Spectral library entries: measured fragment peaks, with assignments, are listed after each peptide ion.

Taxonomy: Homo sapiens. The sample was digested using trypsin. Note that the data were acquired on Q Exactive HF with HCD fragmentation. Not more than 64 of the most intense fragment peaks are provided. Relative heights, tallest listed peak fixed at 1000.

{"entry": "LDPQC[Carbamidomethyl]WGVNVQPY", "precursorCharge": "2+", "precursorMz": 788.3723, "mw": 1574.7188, "peak_list": {"110.073": 31, "120.081": 78, "129.103": 49, "136.076": [79, "imm Y"], "143.119": 44, "147.114": 32, "159.092": [38, "imm W"], "175.120": 53, "182.082": [83, "y1"], "185.164": 46, "186.124": 50, "201.127": [29, "a2"], "209.094": 24, "212.104": 23, "214.120": 53, "216.100": 29, "226.120": 117, "228.136": 26, "243.145": 28, "244.093": 57, "271.142": [45, "int. GVN"], "279.135": [1000, "y2"], "315.136": 30, "342.183": [46, "int. NVQ"], "370.215": 49, "372.152": 60, "386.151": [102, "int. PQC[Carbamidomethyl]"], "389.183": [74, "y3-H2O"], "390.177": 37, "404.142": [23, "int. C[Carbamidomethyl]WG"], "443.225": 30, "454.236": [29, "b4"], "457.232": 23, "471.225": 43, "481.237": 42, "498.260": 25, "503.213": [33, "int. C[Carbamidomethyl]WGV"], "544.251": 31, "572.231": [43, "int. PQC[Carbamidomethyl]W"], "614.264": [47, "b5"], "629.264": 27, "667.333": 27, "700.331": 35, "728.325": [67, "int. PQC[Carbamidomethyl]WGV"], "749.388": 32, "770.390": 24, "771.413": 29, "772.393": 31, "790.408": 32, "800.349": [62, "b6"], "842.379": 49, "854.502": 27, "857.386": 38, "901.519": 30, "941.430": 52, "956.448": [56, "b8"], "958.471": 28, "1070.495": [43, "b9"], "1071.520": 28, "1106.572": 199, "1107.552": 96, "1169.550": [29, "b10"], "1267.693": 24, "1382.713": 27}}
Match confidence: very high

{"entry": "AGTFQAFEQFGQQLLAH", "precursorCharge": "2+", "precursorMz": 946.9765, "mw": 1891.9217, "peak_list": {"156.078": [1000, "y1"], "175.119": 212, "200.104": [183, "int. QA"], "212.103": [467, "b3-H2O"], "219.114": [207, "int. AF"], "219.174": 219, "221.130": 193, "227.114": [706, "y2"], "230.115": [559, "b3"], "231.113": 186, "276.135": [689, "int. FQ"], "277.129": 174, "331.180": 475, "340.202": [461, "y3"], "347.174": [359, "int. FQA"], "349.189": [252, "a4"], "359.174": [557, "b4-H2O"], "377.185": [360, "b4"], "394.175": 311, "430.229": 325, "448.224": [200, "int. TFQA"], "453.284": [353, "y4"], "460.224": 172, "461.217": [199, "int. QFGQ"], "470.198": 222, "471.309": 241, "476.219": [171, "int. QAFE"], "487.233": [333, "b5-H2O"], "488.221": [276, "b5-NH3"], "501.277": 196, "505.247": [234, "b5"], "541.243": 288, "558.268": [352, "b6-H2O"], "559.259": [248, "b6-NH3"], "564.327": [197, "y5-NH3"], "572.253": 219, "576.283": [311, "b6"], "581.349": [239, "y5"], "685.353": 344, "705.338": [237, "b7-H2O"], "766.427": [801, "y7"], "814.419": 175, "815.415": 182, "885.475": 281, "886.491": 192, "913.494": [702, "y8"], "978.460": 221, "998.552": 186, "1024.535": [503, "y9-NH3"], "1025.520": 278, "1041.565": [249, "y9"], "1042.530": 195, "1049.505": 172, "1152.603": [207, "y10-H2O"], "1153.583": [191, "y10-NH3"], "1163.604": 699, "1164.581": 422, "1165.556": 191, "1170.603": [590, "y10"], "1171.577": 380, "1317.662": [766, "y11"], "1388.713": [635, "y12"], "1389.688": 557, "1499.727": [221, "y13-NH3"]}}
Match confidence: very high